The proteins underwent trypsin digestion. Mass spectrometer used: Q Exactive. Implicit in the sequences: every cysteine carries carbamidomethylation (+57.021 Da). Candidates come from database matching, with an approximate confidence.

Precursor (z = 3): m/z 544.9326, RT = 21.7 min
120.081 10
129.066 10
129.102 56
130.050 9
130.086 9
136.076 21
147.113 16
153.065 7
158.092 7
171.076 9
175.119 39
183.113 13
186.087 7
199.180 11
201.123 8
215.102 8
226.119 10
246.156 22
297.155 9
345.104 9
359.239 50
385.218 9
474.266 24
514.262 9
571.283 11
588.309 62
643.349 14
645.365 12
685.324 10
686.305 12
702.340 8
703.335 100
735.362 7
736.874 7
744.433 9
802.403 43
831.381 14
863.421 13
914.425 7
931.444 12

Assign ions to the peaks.
175.119 y1, 246.156 y2, 359.239 y3, 474.266 y4, 588.309 y5, 703.335 y6, 802.403 y7, 931.444 y8, 186.087 b2, 385.218 b4, 514.262 b5, 702.340 b7, 831.381 b8, 571.283 y5-NH3, 686.305 y6-NH3, 914.425 y8-NH3, 297.155 b3-NH3, 158.092 a2, 215.102 int(VD), 345.104 int(DND)

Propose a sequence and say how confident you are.
ANKAESTEVDNDLAR
Match probability: 99%